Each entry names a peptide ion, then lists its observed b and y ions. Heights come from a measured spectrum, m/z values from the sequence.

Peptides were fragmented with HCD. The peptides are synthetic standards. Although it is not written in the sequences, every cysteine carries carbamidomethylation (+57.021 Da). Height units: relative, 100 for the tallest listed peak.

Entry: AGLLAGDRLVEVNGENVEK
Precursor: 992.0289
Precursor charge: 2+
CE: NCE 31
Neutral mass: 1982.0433
#m/z	I(rel) %	ion
147.113	50	y1
242.150	60	b3
276.155	95	y2
355.234	28	b4
375.224	44	y3
426.271	8	b5
489.267	73	y4
675.331	33	y6
683.378	25	b14++
693.373	30	y12++
754.421	13	b8
789.374	39	y7
804.921	13	b16++
814.916	10	y15++
854.455	37	b17++
867.505	13	b9
888.442	38	y8
966.573	97	b10
1017.485	32	y9
1095.616	100	b11
1194.684	83	b12
1229.637	11	y11
1308.727	45	b13
1365.749	10	b14
1494.791	46	b15
1608.834	25	b16

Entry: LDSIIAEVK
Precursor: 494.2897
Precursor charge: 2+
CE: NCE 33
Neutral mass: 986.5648
#m/z	I(rel) %	ion
147.113	100	y1
229.118	59	b2
246.181	38	y2
316.150	38	b3
375.224	14	y3
429.234	8	b4
446.261	44	y4
559.345	86	y5
672.429	17	y6
759.461	83	y7
874.488	73	y8

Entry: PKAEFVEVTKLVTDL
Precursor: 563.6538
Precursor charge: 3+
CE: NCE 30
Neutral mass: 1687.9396
#m/z	I(rel) %	ion
132.102	100	y1
226.155	30	b2
247.129	76	y2
287.155	8	b5++
297.192	13	b3
336.689	9	b6++
348.177	22	y3
401.211	20	b7++
426.235	20	b4
450.745	5	b8++
501.269	3	b9++
560.329	6	y5
565.316	8	b10++
573.303	33	b5
621.858	23	b11++
671.392	42	b12++
672.372	77	b6
688.424	20	y6
721.916	20	b13++
779.430	57	b14++
789.472	61	y7
801.414	64	b7
888.540	34	y8
900.483	23	b8
1001.530	13	b9
1017.583	18	y9

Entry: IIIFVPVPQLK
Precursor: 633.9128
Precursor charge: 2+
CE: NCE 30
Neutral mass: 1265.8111
#m/z	I(rel) %	ion
147.113	8	y1
227.175	49	b2
260.197	5	y2
340.259	27	b3
341.218	5	y6++
390.753	2	y7++
485.308	62	y4
487.328	12	b4
586.396	3	b5
681.429	100	y6
780.498	22	y7
927.566	28	y8
1040.650	33	y9

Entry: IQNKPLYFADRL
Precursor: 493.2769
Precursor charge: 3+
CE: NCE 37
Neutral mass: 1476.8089
#m/z	I(rel) %	ion
242.150	11	b2
288.203	25	y2
356.193	2	b3
403.230	9	y3
474.267	36	y4
484.288	2	b4
497.771	4	y8++
561.819	3	y9++
581.341	3	b5
621.336	51	y5
673.864	7	b11++
694.425	3	b6
784.399	40	y6
857.488	2	b7
897.483	15	y7
994.536	100	y8
1122.631	4	y9

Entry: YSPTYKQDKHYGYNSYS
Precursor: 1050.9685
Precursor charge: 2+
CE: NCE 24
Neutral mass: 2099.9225
#m/z	I(rel) %	ion
873.400	29	b14++
916.916	29	b15++
925.921	100	y15++
983.447	14	b8
990.395	14	y8
998.447	71	b16++
1118.490	14	y9

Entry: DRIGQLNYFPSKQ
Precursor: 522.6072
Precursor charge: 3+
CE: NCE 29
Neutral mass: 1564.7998
#m/z	I(rel) %	ion
147.076	7	y1
230.132	14	y4++
272.135	4	b2
275.171	10	y2
285.653	4	b5++
303.666	7	y5++
342.195	4	b6++
362.203	6	y3
385.219	4	b3
399.217	9	b7++
442.241	5	b4
459.256	100	y4
480.749	18	b8++
570.299	27	b5
606.325	23	y5
683.383	14	b6
769.388	8	y6
797.426	24	b7
883.431	3	y7
960.490	15	b8
1107.558	2	b9

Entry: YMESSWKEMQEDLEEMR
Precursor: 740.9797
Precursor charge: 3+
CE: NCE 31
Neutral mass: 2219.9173
#m/z	I(rel) %	ion
175.119	28	y1
295.111	69	b2
306.159	42	y2
424.154	17	b3
435.202	35	y3
511.186	3	b4
564.245	45	y4
677.329	53	y5
719.321	39	y11++
792.356	54	y6
812.361	33	y12++
855.877	25	y13++
899.393	62	y14++
921.398	60	y7
963.914	100	y15++
1029.434	34	y16++
1041.435	10	b8
1049.457	35	y8
1180.497	41	y9
1309.540	46	y10
1437.635	12	y11

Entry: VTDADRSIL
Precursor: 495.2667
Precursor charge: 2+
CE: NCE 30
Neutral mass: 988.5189
#m/z	I(rel) %	ion
132.102	9	y1
201.123	24	b2
245.186	1	y2
316.150	3	b3
373.177	2	b7++
445.733	2	y8++
488.319	6	y4
603.346	10	y5
658.315	5	b6
674.383	28	y6
745.348	10	b7
789.410	100	y7
858.432	7	b8
890.458	52	y8